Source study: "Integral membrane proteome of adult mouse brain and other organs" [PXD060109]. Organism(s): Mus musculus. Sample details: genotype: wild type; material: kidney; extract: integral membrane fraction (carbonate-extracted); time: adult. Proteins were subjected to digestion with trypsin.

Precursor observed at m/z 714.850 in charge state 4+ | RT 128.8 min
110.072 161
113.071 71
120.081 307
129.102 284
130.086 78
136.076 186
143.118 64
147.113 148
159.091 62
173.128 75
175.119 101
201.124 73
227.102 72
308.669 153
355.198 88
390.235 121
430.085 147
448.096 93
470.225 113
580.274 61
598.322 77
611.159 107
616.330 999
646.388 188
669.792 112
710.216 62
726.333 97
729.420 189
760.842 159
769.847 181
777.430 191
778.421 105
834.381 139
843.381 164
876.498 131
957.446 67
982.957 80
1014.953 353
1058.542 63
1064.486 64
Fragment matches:
mz,ion
110.072,imm(H)
120.081,imm(F)
129.102,y1-H2O
130.086,y1-NH3
136.076,imm(Y)
147.113,y1
173.128,LS-CO internal
201.124,LS internal
227.102,PE internal
308.669,y5++
355.198,PEK internal
390.235,y3
470.225,PEKD internal
598.322,y5-H2O
616.330,y5
669.792,b11++
726.333,b12++
729.420,y6
760.842,b13-H2O++
769.847,b13++
834.381,b14-H2O++
843.381,b14++
957.446,b16++
1014.953,b17++
1058.542,y9
1064.486,b18++
Shortlist:
1. KGM[Oxidation]DYLFSQHDLSFLDDVIPEKDK | 90%
PTMs: oxidation on M3 | Calculated monoisotopic mass: 2855.3688 Da | Share of listed intensity explained: 76% | Source protein: Electrogenic sodium bicarbonate cotransporter 1 (Slc4a4, O88343) | Organism: Mus musculus | Measured neutral mass: 2855.371 Da